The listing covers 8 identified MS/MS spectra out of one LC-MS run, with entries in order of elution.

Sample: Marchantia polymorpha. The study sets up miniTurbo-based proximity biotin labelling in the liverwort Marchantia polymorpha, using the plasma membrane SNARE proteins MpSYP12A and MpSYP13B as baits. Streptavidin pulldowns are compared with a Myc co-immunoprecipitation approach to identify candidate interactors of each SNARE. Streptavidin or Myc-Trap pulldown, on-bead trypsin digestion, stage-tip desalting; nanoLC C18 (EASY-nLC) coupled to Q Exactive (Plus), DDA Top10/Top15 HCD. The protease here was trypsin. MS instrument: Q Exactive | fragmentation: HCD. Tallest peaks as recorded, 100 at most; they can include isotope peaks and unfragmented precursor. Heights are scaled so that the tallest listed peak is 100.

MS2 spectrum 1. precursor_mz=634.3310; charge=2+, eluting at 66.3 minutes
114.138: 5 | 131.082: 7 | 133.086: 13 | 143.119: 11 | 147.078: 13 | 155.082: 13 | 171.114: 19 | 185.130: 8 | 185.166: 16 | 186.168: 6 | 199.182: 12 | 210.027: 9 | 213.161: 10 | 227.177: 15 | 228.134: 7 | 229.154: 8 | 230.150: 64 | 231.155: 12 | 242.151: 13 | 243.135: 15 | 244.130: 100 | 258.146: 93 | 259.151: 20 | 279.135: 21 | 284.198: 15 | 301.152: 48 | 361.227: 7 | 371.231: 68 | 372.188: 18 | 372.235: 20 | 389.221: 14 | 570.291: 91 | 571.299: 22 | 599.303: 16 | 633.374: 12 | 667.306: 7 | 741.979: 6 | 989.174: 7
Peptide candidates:
- AVLEEGVPTAGPQ 99%
Assignments: 143.12 [a2]; 147.08 [y1]; 155.08 [int(GP)]; 171.11 [b2]; 185.17 [int(VL-CO)]; 213.16 [int(VL)]; 243.14 [int(LE)]; 244.13 [y2]; 284.20 [b3]; 301.15 [y3]; 372.19 [y4]; 570.29 [y6]; 571.30 [y6 isotope]; 599.30 [b6]

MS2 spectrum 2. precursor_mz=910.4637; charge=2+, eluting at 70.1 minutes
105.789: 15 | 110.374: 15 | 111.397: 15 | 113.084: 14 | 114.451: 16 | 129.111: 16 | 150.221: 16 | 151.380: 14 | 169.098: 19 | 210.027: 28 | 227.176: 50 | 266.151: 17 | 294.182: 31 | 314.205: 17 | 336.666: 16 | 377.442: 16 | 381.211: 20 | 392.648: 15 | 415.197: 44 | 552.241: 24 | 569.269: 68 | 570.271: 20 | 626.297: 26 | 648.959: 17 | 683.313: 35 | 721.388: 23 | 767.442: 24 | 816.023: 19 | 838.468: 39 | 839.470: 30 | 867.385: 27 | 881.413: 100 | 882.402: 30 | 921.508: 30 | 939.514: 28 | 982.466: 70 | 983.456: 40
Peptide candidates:
- APPVSSSIVTPTGGPGPGAGN 90%
Assignments: 169.10 [b2]; 266.15 [b3]; 294.18 [int(PPV)]; 381.21 [int(PPVS)]; 415.20 [y5]; 552.24 [y7-NH3]; 569.27 [y7]; 570.27 [y7 isotope]; 626.30 [y8]; 683.31 [y9]; 721.39 [b8-H2O]; 838.47 [b9]; 839.47 [b9 isotope]; 881.41 [y11]; 921.51 [b10-H2O]; 939.51 [b10]; 982.47 [y12]

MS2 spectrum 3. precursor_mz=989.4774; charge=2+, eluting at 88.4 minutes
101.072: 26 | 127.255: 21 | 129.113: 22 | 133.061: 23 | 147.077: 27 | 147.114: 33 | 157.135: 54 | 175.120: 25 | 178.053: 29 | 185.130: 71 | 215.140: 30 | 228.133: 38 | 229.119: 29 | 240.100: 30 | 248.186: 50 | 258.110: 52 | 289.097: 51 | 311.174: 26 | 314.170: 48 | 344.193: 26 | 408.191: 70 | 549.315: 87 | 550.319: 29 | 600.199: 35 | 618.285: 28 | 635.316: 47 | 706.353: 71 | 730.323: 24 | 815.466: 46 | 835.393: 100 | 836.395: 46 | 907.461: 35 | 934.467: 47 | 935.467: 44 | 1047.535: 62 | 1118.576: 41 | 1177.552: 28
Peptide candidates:
- ALEQC[Carbamidomethyl]QEALVEANINM[Oxidation]K at M+1 99%
Assignments: 101.07 [immonium Q]; 147.11 [y1]; 157.14 [a2]; 185.13 [b2]; 228.13 [int(NI)]; 229.12 [int(VE)]; 258.11 [int(EQ)]; 289.10 [int(QC[Carbamidomethyl])]; 314.17 [b3]; 344.19 [y3-CH4SO]; 408.19 [y3]; 618.29 [y5-NH3]; 635.32 [y5]; 706.35 [y6]; 730.32 [b6]; 835.39 [y7]; 836.40 [y7 isotope]; 934.47 [y8]; 935.47 [y8 isotope]; 1047.54 [y9]; 1118.58 [y10]

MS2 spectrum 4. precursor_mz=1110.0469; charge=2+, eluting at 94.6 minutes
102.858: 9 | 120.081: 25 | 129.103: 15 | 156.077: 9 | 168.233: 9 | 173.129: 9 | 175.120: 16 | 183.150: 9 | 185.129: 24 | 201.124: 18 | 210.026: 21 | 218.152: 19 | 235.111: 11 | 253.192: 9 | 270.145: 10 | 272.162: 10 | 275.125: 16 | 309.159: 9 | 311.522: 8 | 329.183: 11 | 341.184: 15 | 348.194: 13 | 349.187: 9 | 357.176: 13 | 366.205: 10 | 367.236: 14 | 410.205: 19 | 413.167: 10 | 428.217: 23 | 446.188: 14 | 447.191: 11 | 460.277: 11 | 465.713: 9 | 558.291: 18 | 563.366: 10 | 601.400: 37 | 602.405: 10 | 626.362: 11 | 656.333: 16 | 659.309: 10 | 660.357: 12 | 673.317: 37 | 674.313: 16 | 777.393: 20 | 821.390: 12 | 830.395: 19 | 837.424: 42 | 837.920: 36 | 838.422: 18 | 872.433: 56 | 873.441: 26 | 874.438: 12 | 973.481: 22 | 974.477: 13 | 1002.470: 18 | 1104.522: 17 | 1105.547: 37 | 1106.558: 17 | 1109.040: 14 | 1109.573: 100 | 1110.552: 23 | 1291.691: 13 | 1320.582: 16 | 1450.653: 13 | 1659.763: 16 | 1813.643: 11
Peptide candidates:
- IAISSSPIESEMTPDEALEAK at M+1 90%
Assignments: 129.10 [y1-H2O]; 185.13 [b2]; 201.12 [y2-NH3]; 218.15 [y2]; 272.16 [int(AIS)]; 329.18 [y3-H2O]; 367.24 [b4-H2O]; 413.17 [int(PDEA)]; 460.28 [y4]; 660.36 [y6]; 821.39 [y15-H2O++]; 830.40 [y15++]; 872.43 [y8]; 873.44 [y8 isotope]; 874.44 [y8 2nd isotope]; 973.48 [y9]; 974.48 [y9 isotope]; 1104.52 [y10]; 1320.58 [y12]; 1659.76 [y15]

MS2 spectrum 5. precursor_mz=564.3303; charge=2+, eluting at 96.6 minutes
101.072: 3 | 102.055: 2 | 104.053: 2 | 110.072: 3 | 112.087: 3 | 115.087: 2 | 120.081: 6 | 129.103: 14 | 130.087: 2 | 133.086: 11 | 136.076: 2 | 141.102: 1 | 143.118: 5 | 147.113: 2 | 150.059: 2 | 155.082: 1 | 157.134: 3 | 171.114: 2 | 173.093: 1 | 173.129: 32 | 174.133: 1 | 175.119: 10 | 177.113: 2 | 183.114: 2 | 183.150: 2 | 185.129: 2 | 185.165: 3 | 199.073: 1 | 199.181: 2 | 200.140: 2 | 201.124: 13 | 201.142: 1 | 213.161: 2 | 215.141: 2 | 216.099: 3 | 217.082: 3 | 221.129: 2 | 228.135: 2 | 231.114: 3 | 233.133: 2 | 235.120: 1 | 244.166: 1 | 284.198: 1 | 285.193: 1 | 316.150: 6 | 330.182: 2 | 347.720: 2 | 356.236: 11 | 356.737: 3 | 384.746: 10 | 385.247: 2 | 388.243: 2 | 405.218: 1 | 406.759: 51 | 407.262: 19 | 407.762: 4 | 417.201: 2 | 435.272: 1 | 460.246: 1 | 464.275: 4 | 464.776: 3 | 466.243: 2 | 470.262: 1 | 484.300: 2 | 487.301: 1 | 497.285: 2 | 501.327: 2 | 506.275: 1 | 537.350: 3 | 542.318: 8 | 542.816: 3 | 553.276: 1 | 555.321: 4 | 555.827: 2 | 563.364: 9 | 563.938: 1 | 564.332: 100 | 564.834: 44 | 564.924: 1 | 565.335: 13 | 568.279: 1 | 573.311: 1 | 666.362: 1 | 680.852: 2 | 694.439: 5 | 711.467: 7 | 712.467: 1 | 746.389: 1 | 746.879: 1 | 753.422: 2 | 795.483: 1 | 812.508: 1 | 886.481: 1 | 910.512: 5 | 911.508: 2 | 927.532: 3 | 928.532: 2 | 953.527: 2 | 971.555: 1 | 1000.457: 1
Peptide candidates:
- TVDTPILGRR 99%
Assignments: 112.09 [immonium R-NH3]; 143.12 [int(LG-CO)]; 171.11 [int(LG)]; 173.13 [a2]; 174.13 [a2 isotope]; 175.12 [y1]; 183.11 [b2-H2O]; 199.07 [int(DT-H2O)]; 201.12 [b2]; 217.08 [int(DT)]; 284.20 [int(ILG)]; 316.15 [b3]; 347.72 [y6-NH3++]; 356.24 [y6++]; 356.74 [y6++ isotope]; 388.24 [y3]; 406.76 [y7++]; 407.26 [y7++ isotope]; 407.76 [y7++ 2nd isotope]; 417.20 [b4]; 464.28 [y8++]; 464.78 [y8++ isotope]; 484.30 [y4-NH3]; 501.33 [y4]; 537.35 [int(PILGR)]; 555.32 [prec-H2O++]; 555.83 [prec-H2O++ isotope]; 564.33 [prec++]; 564.83 [prec++ isotope]; 565.34 [prec++ 2nd isotope]; 694.44 [y6-NH3]; 711.47 [y6]; 712.47 [y6 isotope]; 795.48 [y7-NH3]; 812.51 [y7]; 910.51 [y8-NH3]; 911.51 [y8-NH3 isotope]; 927.53 [y8]; 928.53 [y8 isotope]

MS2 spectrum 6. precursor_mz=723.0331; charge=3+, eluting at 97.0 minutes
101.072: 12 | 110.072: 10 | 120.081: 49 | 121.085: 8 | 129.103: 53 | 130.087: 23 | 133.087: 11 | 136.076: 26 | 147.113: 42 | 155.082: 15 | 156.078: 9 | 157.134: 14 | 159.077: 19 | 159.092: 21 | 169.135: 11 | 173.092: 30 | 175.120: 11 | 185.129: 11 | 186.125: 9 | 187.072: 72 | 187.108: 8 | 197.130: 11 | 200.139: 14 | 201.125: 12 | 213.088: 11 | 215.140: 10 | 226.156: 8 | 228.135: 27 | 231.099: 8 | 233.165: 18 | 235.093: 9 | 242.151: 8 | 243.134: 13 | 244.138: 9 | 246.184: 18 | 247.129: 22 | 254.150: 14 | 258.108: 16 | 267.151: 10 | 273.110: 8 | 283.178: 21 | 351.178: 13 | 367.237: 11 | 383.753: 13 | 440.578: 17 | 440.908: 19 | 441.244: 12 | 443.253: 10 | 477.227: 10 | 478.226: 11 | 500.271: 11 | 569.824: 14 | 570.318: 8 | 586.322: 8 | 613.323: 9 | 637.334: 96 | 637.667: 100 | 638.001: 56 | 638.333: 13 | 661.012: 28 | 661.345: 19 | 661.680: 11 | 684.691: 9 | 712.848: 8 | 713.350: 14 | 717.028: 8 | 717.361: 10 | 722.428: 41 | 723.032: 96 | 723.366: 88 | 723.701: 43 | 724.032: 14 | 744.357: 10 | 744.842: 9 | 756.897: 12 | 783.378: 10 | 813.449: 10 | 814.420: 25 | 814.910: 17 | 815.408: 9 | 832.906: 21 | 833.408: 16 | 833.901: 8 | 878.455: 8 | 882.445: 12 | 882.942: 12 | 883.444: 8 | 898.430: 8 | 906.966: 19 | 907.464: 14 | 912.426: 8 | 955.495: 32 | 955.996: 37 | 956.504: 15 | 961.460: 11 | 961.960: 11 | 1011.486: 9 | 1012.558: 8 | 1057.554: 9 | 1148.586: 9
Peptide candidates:
- DAAPGKDGSDAAVMDRPPAVVK 99%
Assignments: 129.10 [y1-H2O]; 130.09 [y1-NH3]; 147.11 [y1]; 159.08 [a2]; 187.07 [b2]; 242.15 [int(AAV)]; 246.18 [y2]; 258.11 [b3]; 283.18 [int(PGK)]; 367.24 [int(PAVV)]; 383.75 [y7++]; 637.33 [y19+++]; 637.67 [y19+++ isotope]; 638.00 [y19+++ 2nd isotope]; 638.33 [y19+++ 3rd isotope]; 661.01 [y20+++]; 661.35 [y20+++ isotope]; 661.68 [y20+++ 2nd isotope]; 684.69 [y21+++]; 717.03 [prec-H2O+++]; 717.36 [prec-H2O+++ isotope]; 723.03 [prec+++]; 723.37 [prec+++ isotope]; 723.70 [prec+++ 2nd isotope]; 724.03 [prec+++ 3rd isotope]; 756.90 [y15++]; 814.42 [y16++]; 878.46 [y17++]; 906.97 [y18++]; 907.46 [y18++ isotope]; 955.50 [y19++]; 956.00 [y19++ isotope]; 956.50 [y19++ 2nd isotope]; 961.46 [b20++]; 961.96 [b20++ isotope]; 1012.56 [y9]

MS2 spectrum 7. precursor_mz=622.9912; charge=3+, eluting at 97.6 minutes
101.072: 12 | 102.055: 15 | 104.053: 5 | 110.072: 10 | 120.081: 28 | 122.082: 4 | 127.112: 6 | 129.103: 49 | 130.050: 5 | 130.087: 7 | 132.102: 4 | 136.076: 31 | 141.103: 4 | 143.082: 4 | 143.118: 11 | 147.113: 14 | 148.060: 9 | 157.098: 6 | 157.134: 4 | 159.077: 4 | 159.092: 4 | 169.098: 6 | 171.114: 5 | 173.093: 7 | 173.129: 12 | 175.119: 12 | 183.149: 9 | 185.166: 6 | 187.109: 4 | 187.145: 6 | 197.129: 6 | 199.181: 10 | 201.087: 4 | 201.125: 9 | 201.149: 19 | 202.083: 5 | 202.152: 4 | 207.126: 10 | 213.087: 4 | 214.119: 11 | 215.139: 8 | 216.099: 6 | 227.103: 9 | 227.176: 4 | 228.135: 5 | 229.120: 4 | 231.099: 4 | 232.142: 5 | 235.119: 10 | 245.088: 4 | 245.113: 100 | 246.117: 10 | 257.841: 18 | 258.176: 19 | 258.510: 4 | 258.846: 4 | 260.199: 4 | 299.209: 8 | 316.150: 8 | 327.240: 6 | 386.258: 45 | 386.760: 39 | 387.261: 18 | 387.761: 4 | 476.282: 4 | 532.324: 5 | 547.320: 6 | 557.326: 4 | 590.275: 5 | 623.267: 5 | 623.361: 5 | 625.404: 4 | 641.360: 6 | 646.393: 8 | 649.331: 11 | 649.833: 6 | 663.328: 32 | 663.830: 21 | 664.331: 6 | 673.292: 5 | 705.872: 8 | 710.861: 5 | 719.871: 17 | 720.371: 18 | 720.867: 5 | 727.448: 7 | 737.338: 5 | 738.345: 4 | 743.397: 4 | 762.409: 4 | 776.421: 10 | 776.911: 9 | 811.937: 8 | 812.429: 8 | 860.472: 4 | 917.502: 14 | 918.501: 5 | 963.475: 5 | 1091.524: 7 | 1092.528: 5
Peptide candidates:
- KVVTEADGYQPHLIAPE 99%
Assignments: 101.07 [immonium Q]; 102.06 [immonium E]; 110.07 [immonium H]; 130.05 [y1-H2O]; 136.08 [immonium Y]; 148.06 [y1]; 227.10 [y2-H2O]; 245.11 [y2]; 246.12 [y2 isotope]; 316.15 [y3]; 327.24 [b3]; 532.32 [int(PHLIA)]; 557.33 [b5]; 663.33 [b12++]; 663.83 [b12++ isotope]; 664.33 [b12++ 2nd isotope]; 710.86 [b13-H2O++]; 719.87 [b13++]; 720.37 [b13++ isotope]; 720.87 [b13++ 2nd isotope]; 743.40 [b7]; 776.42 [y7]; 811.94 [b15++]; 860.47 [b16++]; 963.48 [b9]; 1091.52 [b10]; 1092.53 [b10 isotope]

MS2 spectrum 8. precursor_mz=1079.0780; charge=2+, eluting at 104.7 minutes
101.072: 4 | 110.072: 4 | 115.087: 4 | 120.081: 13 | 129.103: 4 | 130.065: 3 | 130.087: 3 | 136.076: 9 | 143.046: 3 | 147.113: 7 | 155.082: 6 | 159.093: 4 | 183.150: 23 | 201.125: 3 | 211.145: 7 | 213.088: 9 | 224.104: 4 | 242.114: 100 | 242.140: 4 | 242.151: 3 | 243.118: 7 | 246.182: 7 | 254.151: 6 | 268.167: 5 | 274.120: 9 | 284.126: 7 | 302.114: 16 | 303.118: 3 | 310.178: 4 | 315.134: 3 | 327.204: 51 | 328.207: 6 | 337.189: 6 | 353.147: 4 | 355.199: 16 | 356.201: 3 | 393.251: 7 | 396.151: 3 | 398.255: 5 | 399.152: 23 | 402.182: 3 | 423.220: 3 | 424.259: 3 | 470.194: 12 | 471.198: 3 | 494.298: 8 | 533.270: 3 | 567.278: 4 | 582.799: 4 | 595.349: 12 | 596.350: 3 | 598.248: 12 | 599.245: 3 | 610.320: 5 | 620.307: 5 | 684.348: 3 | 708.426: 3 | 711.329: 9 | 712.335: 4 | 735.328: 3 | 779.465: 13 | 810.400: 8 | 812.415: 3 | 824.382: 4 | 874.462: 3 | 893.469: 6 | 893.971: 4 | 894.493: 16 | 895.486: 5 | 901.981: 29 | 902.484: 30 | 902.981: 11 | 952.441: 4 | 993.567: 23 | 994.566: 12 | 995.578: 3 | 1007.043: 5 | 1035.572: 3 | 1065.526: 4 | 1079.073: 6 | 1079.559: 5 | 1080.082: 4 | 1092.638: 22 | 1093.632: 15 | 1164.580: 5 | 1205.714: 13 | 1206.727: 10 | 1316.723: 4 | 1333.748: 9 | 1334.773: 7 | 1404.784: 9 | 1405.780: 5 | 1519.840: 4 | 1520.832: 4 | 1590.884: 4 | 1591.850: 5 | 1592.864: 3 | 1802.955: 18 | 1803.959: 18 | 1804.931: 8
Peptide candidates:
- SGPLPDADAQLVVDALTTFVK 99%
Assignments: 101.07 [immonium Q]; 120.08 [immonium F]; 129.10 [y1-H2O]; 130.09 [y1-NH3]; 147.11 [y1]; 155.08 [int(GP)]; 183.15 [int(PL-CO)]; 211.15 [int(PL)]; 213.09 [int(PD)]; 224.10 [b3-H2O]; 242.11 [b3]; 242.15 [int(QL)]; 243.12 [b3 isotope]; 246.18 [y2]; 268.17 [int(GPL)]; 284.13 [int(PDA)]; 327.20 [a4]; 328.21 [a4 isotope]; 337.19 [b4-H2O]; 355.20 [b4]; 356.20 [b4 isotope]; 393.25 [y3]; 399.15 [int(PDAD)]; 494.30 [y4]; 567.28 [b6]; 595.35 [y5]; 596.35 [y5 isotope]; 598.25 [int(PDADAQ)]; 620.31 [b7-H2O]; 708.43 [y6]; 735.33 [b8-H2O]; 779.47 [y7]; 824.38 [b9]; 893.47 [y17-NH3++]; 893.97 [y17-NH3++ isotope]; 894.49 [y8]; 901.98 [y17++]; 902.48 [y17++ isotope]; 902.98 [y17++ 2nd isotope]; 952.44 [b10]; 993.57 [y9]; 994.57 [y9 isotope]; 995.58 [y9 2nd isotope]; 1007.04 [y19++]; 1035.57 [y20++]; 1065.53 [b11]; 1079.07 [prec++]; 1092.64 [y10]; 1093.63 [y10 isotope]; 1164.58 [b12]; 1205.71 [y11]; 1206.73 [y11 isotope]; 1519.84 [y14]; 1520.83 [y14 isotope]; 1590.88 [y15]; 1802.96 [y17]; 1803.96 [y17 isotope]